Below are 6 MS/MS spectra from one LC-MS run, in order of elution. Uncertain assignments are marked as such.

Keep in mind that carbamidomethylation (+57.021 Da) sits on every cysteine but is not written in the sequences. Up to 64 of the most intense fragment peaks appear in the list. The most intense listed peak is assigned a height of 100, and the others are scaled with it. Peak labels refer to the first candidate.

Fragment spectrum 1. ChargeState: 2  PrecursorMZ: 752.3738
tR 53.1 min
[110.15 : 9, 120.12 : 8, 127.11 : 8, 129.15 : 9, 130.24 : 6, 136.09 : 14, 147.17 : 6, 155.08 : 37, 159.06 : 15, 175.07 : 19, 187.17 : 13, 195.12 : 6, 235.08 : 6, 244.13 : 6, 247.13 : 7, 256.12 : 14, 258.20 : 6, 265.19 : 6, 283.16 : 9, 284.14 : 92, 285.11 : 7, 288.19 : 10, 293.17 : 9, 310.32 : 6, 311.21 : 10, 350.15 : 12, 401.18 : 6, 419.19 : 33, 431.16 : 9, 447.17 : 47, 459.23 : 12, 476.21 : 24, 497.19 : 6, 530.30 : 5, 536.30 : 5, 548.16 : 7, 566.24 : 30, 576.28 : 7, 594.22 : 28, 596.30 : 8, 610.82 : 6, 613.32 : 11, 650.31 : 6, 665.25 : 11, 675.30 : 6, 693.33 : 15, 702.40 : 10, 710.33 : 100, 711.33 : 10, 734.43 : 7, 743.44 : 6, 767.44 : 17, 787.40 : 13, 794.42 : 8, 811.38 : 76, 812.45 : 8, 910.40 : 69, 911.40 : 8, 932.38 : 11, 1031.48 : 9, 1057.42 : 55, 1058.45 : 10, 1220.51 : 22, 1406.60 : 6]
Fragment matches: 175.07 y1 +R | 419.19 y3 +PF | 476.21 y4 +G | 613.32 y5 +H | 710.33 y6 +P | 811.38 y7 +T | 910.40 y8 +V | 1057.42 y9 +F | 1220.51 y10 +Y | 610.82 y10++ | 1406.60 y12 +GE | 155.08 b2 +PG | 284.14 b3 +E | 447.17 b4 +Y | 594.22 b5 +F | 693.33 b6 +V | 401.18 y3-H2O | 459.23 y4-NH3 | 596.30 y5-NH3 | 576.28 b5-H2O | 127.11 a2 | 256.12 a3 | 566.24 a5 | 665.25 a6 or b12++ | 743.44 p-H2O++ | 110.15 immonium H | 120.12 immonium F | 136.09 immonium Y | 711.33 y6 isotope | 812.45 y7 isotope | 911.40 y8 isotope | 1058.45 y9 isotope
Suggested sequence: PGEYFVTPHGPFR (0.99)
Mods: none; Precursor error: +1.6 ppm; Matched intensity: 75%; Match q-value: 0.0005; Species: Salmonella phage

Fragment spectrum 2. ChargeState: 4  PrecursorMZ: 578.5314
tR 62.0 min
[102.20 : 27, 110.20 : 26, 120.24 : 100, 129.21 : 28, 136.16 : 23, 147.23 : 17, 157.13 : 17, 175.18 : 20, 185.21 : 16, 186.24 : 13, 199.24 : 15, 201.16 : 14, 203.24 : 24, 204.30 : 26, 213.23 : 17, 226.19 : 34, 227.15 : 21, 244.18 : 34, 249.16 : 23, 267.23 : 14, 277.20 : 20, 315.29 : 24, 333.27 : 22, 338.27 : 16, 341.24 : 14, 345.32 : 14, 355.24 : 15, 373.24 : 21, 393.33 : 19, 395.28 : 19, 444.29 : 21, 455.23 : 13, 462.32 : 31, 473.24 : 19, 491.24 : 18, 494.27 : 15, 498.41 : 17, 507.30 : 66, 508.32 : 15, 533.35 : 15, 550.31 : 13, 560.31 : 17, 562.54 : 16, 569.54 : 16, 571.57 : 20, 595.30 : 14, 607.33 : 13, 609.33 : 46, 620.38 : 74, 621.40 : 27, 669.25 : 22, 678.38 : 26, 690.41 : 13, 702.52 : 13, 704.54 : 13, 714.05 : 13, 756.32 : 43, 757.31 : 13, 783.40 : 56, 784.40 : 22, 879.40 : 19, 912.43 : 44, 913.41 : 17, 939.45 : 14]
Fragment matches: 147.23 y1 +K | 204.30 y2 +G | 333.27 y3 +E | 462.32 y4 +E | 609.33 y5 +F | 756.32 y6 +F | 395.28 b3 +EQH | 494.27 b4 +V | 595.30 b5 +T | 507.30 b9++ | 678.38 b12++ +Q(+0.98)VN | 714.05 b13++ +A | 129.21 y1-H2O | 315.29 y3-H2O | 444.29 y4-H2O | 939.45 y8-NH3 | 690.41 b6-H2O | 110.20 immonium H | 120.24 immonium F | 757.31 y6 isotope
Suggested sequence: EQHVTIPAHQ(+0.98)VNAEFFEEGK (0.60) / EQHVTIPAHQVN(+0.98)AEFFEEGK (0.35)

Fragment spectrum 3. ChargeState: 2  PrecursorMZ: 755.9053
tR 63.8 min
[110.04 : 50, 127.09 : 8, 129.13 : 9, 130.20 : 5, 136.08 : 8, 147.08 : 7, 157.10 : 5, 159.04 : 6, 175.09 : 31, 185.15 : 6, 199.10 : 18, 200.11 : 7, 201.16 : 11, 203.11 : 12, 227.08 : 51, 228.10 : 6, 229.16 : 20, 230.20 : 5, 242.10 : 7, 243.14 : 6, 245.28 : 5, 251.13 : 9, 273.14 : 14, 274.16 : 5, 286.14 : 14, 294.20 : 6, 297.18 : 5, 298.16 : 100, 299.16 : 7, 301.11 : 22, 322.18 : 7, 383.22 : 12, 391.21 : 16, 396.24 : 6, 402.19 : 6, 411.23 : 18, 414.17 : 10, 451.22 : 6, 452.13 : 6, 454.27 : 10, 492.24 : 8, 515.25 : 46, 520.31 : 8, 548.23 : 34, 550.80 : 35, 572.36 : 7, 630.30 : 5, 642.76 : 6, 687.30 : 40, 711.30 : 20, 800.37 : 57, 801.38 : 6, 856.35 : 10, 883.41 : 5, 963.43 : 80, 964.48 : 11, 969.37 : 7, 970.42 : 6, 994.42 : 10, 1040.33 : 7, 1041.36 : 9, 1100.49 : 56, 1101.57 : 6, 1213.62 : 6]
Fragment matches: 175.09 y1 +R | 402.19 y3 +VQ | 515.25 y4 +L | 630.30 y5 +D | 687.30 y6 +G | 800.37 y7 +I | 963.43 y8 +Y | 1100.49 y9 +H | 550.80 y9++ | 1213.62 y10 +I | 642.76 y11++ +A | 227.08 b2 +(+26.02)-AE | 298.16 b3 +A | 411.23 b4 +I | 548.23 b5 +H | 711.30 b6 +Y | 157.10 y1-H2O | 286.14 y2-NH3 | 199.10 a2 | 383.22 a4 | 520.31 a5 | 110.04 immonium H | 136.08 immonium Y | 801.38 y7 isotope | 964.48 y8 isotope | 1101.57 y9 isotope
Suggested sequence: (+26.02)-AEAIHYIGDLVQR (0.85)
Mods: an acetaldehyde adduct on the N-terminus; Precursor error: +1.4 ppm; Matched intensity: 70%; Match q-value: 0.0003

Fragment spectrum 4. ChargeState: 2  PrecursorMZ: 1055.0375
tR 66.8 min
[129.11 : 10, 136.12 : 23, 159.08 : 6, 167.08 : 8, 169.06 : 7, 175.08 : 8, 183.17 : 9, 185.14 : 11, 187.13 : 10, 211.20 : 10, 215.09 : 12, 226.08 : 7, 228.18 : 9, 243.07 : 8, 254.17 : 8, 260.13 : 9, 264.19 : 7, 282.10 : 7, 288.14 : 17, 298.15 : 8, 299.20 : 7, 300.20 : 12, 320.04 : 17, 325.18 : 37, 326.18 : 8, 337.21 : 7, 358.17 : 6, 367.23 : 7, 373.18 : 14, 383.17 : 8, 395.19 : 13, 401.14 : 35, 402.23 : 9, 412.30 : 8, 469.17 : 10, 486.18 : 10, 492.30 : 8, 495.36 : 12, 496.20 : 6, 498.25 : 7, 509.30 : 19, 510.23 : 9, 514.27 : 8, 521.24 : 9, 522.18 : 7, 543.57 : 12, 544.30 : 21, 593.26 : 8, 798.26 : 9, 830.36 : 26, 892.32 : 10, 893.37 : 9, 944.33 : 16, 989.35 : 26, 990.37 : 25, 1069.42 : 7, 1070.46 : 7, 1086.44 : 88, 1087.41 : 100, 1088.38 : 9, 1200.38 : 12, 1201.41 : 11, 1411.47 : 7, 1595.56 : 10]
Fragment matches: 175.08 y1 +R | 892.32 y8 | 989.35 y9 +P | 1086.44 y10 +P | 1200.38 y11 +N | 215.09 b2 +LT | 401.14 b4 +GE | 514.27 b5 +L | 1069.42 y10-NH3 | 254.17 b3-H2O | 383.17 b4-H2O | 593.26 b6-H2O | 187.13 a2 | 373.18 a4 | 486.18 a5 | 402.23 b4 isotope | 1201.41 y11 isotope
Suggested sequence: LTGELPSPLNPPPGCAFNAR with an M+1 precursor (0.85)
Mods: only the fixed ones; Matched intensity: 32%; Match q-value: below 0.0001

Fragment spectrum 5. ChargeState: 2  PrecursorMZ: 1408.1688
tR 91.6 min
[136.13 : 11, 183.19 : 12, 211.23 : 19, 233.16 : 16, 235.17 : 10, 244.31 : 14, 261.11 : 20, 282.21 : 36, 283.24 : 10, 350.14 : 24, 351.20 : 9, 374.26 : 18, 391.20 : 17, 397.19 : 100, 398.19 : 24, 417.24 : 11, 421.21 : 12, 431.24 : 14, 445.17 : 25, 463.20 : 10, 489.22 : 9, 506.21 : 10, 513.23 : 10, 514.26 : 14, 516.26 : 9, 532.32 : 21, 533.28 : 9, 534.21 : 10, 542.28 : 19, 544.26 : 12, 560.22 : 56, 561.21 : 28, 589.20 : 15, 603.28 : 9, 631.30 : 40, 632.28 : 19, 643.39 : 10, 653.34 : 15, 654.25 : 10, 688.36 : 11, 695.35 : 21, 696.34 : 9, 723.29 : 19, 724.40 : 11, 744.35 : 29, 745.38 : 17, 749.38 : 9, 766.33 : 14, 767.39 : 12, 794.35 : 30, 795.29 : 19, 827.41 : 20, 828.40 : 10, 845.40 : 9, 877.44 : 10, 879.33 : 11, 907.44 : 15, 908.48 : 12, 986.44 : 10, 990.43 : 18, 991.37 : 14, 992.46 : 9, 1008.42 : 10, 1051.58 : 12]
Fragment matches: 391.20 y3 +M(+15.99)PK | 506.21 y4 +D | 261.11 b2 +YP | 374.26 b3 +L | 445.17 b4 +A | 560.22 b5 +D | 723.29 b6 +Y | 794.35 b7 +A | 907.44 b8 +L | 1008.42 b9 +T | 489.22 y4-NH3 | 542.28 b5-H2O | 990.43 b9-H2O | 233.16 a2 | 417.24 a4 | 532.32 a5 | 695.35 a6 | 766.33 a7 | 561.21 b5 isotope | 724.40 b6 isotope | 795.29 b7 isotope | 991.37 b9-H2O isotope
Suggested sequence: YPLADYALTPDMAIVDANLVM(+31.99)DM(+15.99)PK (0.35)

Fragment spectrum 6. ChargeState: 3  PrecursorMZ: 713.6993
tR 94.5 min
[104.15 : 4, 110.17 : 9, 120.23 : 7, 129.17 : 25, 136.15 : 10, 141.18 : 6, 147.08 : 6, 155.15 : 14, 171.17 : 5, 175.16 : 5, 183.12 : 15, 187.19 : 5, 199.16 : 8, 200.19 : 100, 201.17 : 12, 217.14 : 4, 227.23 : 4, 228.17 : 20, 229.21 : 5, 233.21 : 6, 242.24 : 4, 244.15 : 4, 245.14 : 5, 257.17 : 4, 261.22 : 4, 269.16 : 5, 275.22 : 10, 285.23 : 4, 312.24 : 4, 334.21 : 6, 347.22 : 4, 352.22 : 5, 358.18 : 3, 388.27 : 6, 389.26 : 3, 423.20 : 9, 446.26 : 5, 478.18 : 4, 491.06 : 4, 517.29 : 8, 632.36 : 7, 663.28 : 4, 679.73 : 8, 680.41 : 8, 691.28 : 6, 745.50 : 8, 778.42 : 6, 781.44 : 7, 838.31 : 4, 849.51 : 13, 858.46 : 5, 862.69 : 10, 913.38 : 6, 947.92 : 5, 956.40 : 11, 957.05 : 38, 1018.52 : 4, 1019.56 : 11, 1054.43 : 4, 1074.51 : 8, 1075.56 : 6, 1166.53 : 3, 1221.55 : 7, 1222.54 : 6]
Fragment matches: 147.08 y1 +K | 275.22 y2 +K | 388.27 y3 +L | 517.29 y4 +E | 858.46 y7 +LLD | 1074.51 y9 +TN(+0.98) | 679.73 y11++ +HF | 862.69 y14++ +YAM | 956.40 y16++ +ST | 228.17 b2 +NI | 1166.53 b10 | 257.17 y2-H2O | 200.19 a2 | 129.17 y1-H2O or y2-H2O++ | 745.50 y6 or y12++ | 104.15 immonium M | 110.17 immonium H | 120.23 immonium F | 136.15 immonium Y | 1075.56 y9 isotope
Suggested sequence: NISTYAMHFTN(+0.98)LLDELKK (0.98)
Mods: deamidation on N11; Precursor error: +2.0 ppm; Matched intensity: 47%; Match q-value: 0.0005; Species: Salmonella phage

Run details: Origin (species): Salmonella phage SPN3US. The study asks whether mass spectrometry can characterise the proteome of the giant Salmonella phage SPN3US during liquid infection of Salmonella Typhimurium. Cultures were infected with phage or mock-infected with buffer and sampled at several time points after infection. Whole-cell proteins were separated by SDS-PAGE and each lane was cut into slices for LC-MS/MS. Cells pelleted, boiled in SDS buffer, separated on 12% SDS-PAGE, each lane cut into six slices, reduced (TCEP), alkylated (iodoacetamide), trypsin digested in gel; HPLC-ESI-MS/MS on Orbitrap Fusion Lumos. Experimental condition: material: cells; medium: M9CA medium with glucose. Protein cleavage by trypsin. Recorded on Orbitrap Fusion Lumos. Fragment m/z values are accurate only to about 0.5.